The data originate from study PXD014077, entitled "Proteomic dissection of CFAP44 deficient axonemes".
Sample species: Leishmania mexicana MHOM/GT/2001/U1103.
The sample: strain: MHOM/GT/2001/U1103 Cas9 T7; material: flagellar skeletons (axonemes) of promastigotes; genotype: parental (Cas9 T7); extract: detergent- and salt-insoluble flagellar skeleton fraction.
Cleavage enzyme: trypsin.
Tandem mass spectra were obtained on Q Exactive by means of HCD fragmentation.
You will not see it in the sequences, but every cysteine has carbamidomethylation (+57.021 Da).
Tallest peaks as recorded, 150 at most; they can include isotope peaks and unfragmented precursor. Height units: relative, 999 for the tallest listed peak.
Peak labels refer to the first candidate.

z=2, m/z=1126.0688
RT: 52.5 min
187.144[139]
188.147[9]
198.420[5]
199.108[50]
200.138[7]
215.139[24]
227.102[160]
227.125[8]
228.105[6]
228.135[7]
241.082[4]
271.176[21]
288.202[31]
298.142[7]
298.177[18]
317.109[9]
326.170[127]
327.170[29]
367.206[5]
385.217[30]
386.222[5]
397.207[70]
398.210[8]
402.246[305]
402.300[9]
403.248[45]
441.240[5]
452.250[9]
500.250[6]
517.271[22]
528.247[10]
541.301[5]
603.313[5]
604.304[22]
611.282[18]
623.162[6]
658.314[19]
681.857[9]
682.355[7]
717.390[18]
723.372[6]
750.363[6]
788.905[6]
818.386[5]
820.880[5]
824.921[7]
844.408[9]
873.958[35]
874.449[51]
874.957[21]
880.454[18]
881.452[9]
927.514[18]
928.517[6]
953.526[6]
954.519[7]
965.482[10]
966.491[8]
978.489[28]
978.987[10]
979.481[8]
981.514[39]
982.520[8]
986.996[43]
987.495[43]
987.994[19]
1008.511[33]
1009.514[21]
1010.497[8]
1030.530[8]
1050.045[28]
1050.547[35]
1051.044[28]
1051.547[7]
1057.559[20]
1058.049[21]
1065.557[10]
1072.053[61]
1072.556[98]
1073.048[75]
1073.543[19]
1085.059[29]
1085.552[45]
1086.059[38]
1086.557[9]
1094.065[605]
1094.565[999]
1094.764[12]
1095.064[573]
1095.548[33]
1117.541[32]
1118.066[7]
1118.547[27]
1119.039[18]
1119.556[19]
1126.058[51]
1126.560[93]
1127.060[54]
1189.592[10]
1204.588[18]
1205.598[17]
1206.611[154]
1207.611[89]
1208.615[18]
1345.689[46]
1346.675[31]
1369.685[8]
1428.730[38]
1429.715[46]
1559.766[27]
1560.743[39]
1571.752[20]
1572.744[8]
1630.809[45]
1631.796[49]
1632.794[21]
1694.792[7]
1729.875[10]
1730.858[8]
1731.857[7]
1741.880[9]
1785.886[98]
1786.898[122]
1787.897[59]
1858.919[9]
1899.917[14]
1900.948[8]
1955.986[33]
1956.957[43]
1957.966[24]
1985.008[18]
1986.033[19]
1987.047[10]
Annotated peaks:
- 288.202: y2 +IR
- 402.246: y3 +N
- 517.271: y4 +D
- 604.304: y5 +S
- 717.390: y6 +L
- 880.454: y7 +Y
- 1008.511: y8 +Q
- 1206.611: y10 +PT
- 681.857: y11(2+) +R
- 215.139: b2 +TI
- 271.176: y2-NH3
- 385.217: y3-NH3
- 500.250: y4-NH3
- 1189.592: y10-NH3
- 1345.689: y11-NH3
- 1694.792: y14-NH3
- 981.514: b9-CH4SO
- 1630.809: b14-NH3
- 1785.886: b16-CH4SO
- 1899.917: b17-CH4SO
- 187.144: a2
- 1094.065: p-CH4SO(2+)
- 1117.541: p-NH3(2+)
- 1126.058: p(2+)
- 317.109: int. SDN
- 326.170: int. PEV
- 397.207: int. PEVA
- 603.313: int. PTQYL
- 188.147: a2 13C
- 327.170: int. PEV 13C
- 386.222: y3-NH3 13C
- 398.210: int. PEVA 13C
- 403.248: y3 13C
- 682.355: y11(2+) 13C
- 881.452: y7 13C
- 982.520: b9-CH4SO 13C
- 1009.514: y8 13C
- 1094.565: p-CH4SO(2+) 13C
- 1095.064: p-CH4SO(2+) 13C2
- 1126.560: p(2+) 13C
- 1127.060: p(2+) 13C2
- 1207.611: y10 13C
- 1208.615: y10 13C2
- 1786.898: b16-CH4SO 13C
- 1787.897: b16-CH4SO 13C2
Shortlist:
1. TIPEVAM[+15.9949]MRPTQYLSDNIR	weak, 55%
2. TIPEVAMM[+15.9949]RPTQYLSDNIR	weak, 40%
Protein match: Calpain catalytic domain-containing protein (LmxM_30_0440_1, E8NHG6); Protein positions: 236-254; Organism: Leishmania mexicana